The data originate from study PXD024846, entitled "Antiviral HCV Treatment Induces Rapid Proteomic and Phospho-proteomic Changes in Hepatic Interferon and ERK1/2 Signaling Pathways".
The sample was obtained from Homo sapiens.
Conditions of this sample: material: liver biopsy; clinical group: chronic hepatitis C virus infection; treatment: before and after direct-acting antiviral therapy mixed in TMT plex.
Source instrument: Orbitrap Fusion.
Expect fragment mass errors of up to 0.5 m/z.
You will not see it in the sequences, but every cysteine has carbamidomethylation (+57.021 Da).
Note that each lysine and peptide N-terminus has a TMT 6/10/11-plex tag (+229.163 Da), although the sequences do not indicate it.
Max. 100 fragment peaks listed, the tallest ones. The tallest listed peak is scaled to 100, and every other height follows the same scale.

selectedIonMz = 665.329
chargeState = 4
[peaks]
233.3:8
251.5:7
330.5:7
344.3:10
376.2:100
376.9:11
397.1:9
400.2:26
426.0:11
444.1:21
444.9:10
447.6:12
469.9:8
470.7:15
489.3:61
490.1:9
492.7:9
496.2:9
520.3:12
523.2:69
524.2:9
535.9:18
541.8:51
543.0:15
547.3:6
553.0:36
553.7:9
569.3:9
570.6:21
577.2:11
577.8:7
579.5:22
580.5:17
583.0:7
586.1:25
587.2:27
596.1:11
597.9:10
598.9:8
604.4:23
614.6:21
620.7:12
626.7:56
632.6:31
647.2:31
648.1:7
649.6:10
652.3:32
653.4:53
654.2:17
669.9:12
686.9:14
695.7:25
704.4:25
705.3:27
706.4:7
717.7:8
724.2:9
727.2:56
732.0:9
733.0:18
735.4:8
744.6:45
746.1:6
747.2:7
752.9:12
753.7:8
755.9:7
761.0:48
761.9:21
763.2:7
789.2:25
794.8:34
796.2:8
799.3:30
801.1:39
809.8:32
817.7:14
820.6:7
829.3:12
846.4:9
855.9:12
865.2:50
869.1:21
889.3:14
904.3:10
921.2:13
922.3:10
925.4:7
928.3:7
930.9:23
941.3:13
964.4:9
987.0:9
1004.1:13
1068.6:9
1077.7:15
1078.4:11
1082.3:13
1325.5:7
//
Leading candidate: S[Phospho]PPPSFCLEYTSAIFEFK
Chance of being right: 80%
Other candidates: SPPPS[Phospho]FCLEYTSAIFEFK - 20%
From protein: Very large A-kinase anchor protein (CRYBG3, Q68DQ2)
Protein positions: 716-733
What each peak is (top candidate): 376.2 y1 | 397.1 b1 | 400.2 y4^2 | 523.2 y2 | 524.2 y2 13C | 535.9 y7^2 | 541.8 b7^2 | 652.3 y3 | 735.4 b10-H2O^2 | 744.6 b10^2 | 746.1 b11-H3PO4^2 | 789.2 b12-H3PO4^2 or y11^2 | 794.8 b11^2 | 799.3 y4 | 869.1 y12^2 | 904.3 b6-H2O | 1004.1 b15^2 | 1068.6 b16^2 | 1082.3 b7